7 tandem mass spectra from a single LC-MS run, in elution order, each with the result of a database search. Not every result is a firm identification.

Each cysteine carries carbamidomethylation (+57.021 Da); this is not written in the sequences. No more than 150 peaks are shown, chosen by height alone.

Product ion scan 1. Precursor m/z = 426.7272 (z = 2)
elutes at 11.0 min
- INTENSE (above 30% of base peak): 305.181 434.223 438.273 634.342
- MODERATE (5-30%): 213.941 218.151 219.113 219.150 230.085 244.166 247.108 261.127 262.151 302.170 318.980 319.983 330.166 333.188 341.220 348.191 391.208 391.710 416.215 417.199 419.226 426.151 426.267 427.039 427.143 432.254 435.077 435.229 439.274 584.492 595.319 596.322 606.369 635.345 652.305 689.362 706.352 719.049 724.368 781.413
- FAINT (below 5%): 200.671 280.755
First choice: AFK[Lactyl]ESAK
Confidence: 0.75
Observed mass: 851.440 Da
Fragment assignments: y2 +AK at 218.151; y3 +S at 305.181; y4 +E at 434.223; y5 +K[Lactyl] at 634.342; y6 +F at 781.413; y6^2 at 391.208; b2 +AF at 219.113; b3 +K[Lactyl] at 419.226; b6 +ESA at 706.352; y4-H2O at 416.215; y4-NH3 at 417.199; internal K[Lactyl]E-CO at 302.170; internal K[Lactyl]E at 330.166; internal FK[Lactyl] at 348.191; y6^2 iso1 at 391.710; y4 iso1 at 435.229; y5 iso1 at 635.345

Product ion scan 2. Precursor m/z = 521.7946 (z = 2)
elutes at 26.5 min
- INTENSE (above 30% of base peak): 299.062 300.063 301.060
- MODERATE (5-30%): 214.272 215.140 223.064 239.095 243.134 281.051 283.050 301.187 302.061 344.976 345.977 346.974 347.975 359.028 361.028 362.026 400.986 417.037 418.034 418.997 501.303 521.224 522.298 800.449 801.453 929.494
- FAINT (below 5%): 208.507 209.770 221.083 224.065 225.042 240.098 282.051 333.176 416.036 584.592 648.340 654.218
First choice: LEGELK[Lactyl]GPK
Confidence: 0.90
PTMs: lactylation on K6 | Calculated monoisotopic mass: 1041.5706 Da | From protein: Neuroblast differentiation-associated protein AHNAK (AHNAK, Q09666) | Organism: Homo sapiens | Observed mass: 1041.575 Da | Stretches of unproven order: G3-L5, G7-K9
Fragment assignments: y3 +GPK at 301.187; y4 +K[Lactyl] at 501.303; y7 +GEL at 800.449; y8 +E at 929.494; b2 +LE at 243.134; a2 at 215.140; y7 iso1 at 801.453

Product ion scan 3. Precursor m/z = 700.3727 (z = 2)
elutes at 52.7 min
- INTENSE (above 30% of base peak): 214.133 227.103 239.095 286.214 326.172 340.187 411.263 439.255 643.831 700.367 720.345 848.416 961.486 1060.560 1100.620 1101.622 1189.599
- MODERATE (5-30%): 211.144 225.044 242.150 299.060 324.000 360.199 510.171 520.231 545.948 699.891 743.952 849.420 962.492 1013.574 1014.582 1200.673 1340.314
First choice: LPEVIQK[Lactyl]CNAR
Confidence: 0.90
PTMs: lactylation on K7 | Calculated monoisotopic mass: 1398.7289 Da | From protein: REST corepressor 1 (RCOR1, Q9UKL0) | Organism: Homo sapiens | Observed mass: 1398.731 Da | Stretches of unproven order: I5-Q6, N9-R11
Fragment assignments: y3 +NAR at 360.199; y4 +C at 520.231; y5 +K[Lactyl] at 720.345; y7 +IQ at 961.486; y8 +V at 1060.560; y9 +E at 1189.599; y10^2 +P at 643.831; b2 +LP at 211.144; b3 +E at 340.187; b4 +V at 439.255; a4 at 411.263; parent^2 at 700.367; internal PE at 227.103; internal IQ at 242.150; internal PEV at 326.172; y7 iso1 at 962.492

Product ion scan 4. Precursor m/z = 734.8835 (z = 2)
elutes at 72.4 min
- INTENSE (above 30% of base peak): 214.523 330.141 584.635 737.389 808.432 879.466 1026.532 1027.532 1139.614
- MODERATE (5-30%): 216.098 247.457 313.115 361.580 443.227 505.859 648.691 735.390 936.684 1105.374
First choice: NSQLFAASQK[Lactyl]FR
Confidence: 0.40
Observed mass: 1467.752 Da
Fragment assignments: y5 at 737.389; y6 +A at 808.432; y7 +A at 879.466; y8 +F at 1026.532; y9 +L at 1139.614; b3 +NSQ at 330.141; b4 +L at 443.227; b3-NH3 at 313.115; internal SQ at 216.098; y8 iso1 at 1027.532

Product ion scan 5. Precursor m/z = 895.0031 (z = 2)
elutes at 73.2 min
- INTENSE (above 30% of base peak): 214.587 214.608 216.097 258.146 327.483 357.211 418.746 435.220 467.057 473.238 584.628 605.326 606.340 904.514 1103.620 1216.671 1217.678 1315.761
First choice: SQGK[Lactyl]VLQATVVAVGSGSK at M+1
Confidence: 0.40
Observed mass: 1787.992 Da (M+1 peak)
Fragment assignments: y5 at 435.220; y7 +AV at 605.326; y10 +TVV at 904.514; y12 +QA at 1103.620; y13 +L at 1216.671; y14 +V at 1315.761; b2 +SQ at 216.097; b4 +GK[Lactyl] at 473.238; internal GK[Lactyl] at 258.146; internal GK[Lactyl]V at 357.211; y13 iso1 at 1217.678

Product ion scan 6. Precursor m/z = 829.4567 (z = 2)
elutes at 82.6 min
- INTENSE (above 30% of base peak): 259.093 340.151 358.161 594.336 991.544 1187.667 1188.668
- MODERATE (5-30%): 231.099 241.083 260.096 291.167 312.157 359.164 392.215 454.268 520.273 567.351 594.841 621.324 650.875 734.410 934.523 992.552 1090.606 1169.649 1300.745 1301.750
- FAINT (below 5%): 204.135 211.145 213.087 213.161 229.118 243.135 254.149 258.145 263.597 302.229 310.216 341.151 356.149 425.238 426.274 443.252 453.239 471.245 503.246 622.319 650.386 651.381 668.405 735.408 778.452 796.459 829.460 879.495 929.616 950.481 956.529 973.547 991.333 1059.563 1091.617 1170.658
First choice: EEVLPVGK[Lactyl]LTQTSGK
Confidence: 0.90
PTMs: lactylation on K8 | Calculated monoisotopic mass: 1656.8934 Da | From protein: Proliferation marker protein Ki-67 (MKI67, P46013) | Organism: Homo sapiens | Observed mass: 1656.899 Da | Stretches of unproven order: G14-K15
Fragment assignments: y2 +GK at 204.135; y3 +S at 291.167; y4 +T at 392.215; y5 +Q at 520.273; y6 +T at 621.324; y7 +L at 734.410; y8 +K[Lactyl] at 934.523; y9 +G at 991.544; y10 +V at 1090.606; y11 +P at 1187.667; y11^2 at 594.336; y12 +L at 1300.745; y12^2 at 650.875; b2 +EE at 259.093; b3 +V at 358.161; b4 +L at 471.245; y5-NH3 at 503.246; y11-H2O at 1169.649; b2-H2O at 241.083; b3-H2O at 340.151; b4-H2O at 453.239; a2 at 231.099; a4 at 443.252; parent^2 at 829.460; internal LP at 211.145; internal VL at 213.161; internal EV at 229.118; internal PVG at 254.149; internal GK[Lactyl] at 258.145; internal VLP at 310.216; internal PVGK[Lactyl] at 454.268; internal PVGK[Lactyl]L at 567.351; b2 iso1 at 260.096; b3-H2O iso1 at 341.151; b3 iso1 at 359.164; y11^2 iso1 at 594.841; y12^2 iso1 at 651.381; y7 iso1 at 735.408; y9 iso1 at 992.552; y10 iso1 at 1091.617; y11-H2O iso1 at 1170.658; y11 iso1 at 1188.668; y12 iso1 at 1301.750

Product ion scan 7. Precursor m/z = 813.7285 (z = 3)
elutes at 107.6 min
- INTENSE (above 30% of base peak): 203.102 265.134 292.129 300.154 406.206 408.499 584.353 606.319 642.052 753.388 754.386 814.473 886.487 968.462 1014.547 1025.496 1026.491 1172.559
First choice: TTYQIENFAQAFGSQFK[Lactyl]SGSR
Confidence: 0.40
Observed mass: 2438.164 Da
Fragment assignments: y4 at 406.206; y5 +K[Lactyl] at 606.319; y6 +F at 753.388; y8 +SQ at 968.462; y9 +G at 1025.496; y10 +F at 1172.559; b2 +TT at 203.102; internal YQ at 292.129; y6 iso1 at 754.386; y9 iso1 at 1026.491

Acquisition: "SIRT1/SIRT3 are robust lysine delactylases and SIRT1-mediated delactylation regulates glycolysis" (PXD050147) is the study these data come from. The biological source of the sample is Homo sapiens. Experimental condition: strain: HepG2; material: cells; health: hepatoblastoma; genotype: wild type; extract: lysine lactylation peptide enrichment (pan anti-Kla). Proteolysis was carried out with trypsin. The mass spectrometer used was Q Exactive HF, with HCD as the fragmentation method.